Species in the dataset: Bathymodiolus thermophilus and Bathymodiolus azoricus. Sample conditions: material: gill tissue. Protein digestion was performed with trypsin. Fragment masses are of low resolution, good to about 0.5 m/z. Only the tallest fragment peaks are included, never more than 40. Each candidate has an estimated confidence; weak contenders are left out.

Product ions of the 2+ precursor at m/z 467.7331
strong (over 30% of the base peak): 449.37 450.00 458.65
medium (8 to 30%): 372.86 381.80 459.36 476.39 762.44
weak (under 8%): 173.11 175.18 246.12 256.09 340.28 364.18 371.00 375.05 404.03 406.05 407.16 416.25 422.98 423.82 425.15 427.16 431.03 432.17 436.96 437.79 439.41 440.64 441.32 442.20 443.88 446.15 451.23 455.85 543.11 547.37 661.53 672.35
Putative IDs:
  ATTNATEAR (99%)
Mods: none
Formula: C36H63N13O16
Bonds covered: 4 of 8
Measured neutral mass: 933.452 Da
Fragment assignments:
| m/z | ion |
|---|---|
| 175.18 | y1 |
| 476.39 | y4 |
| 547.37 | y5 |
| 762.44 | y7 |
| 381.80 | y7 2+ |
| 173.11 | b2 |
| 372.86 | y7-H2O 2+ |
| 441.32 | b5-H2O |
| 672.35 | b7-NH3 |
| 458.65 | prec-H2O 2+ |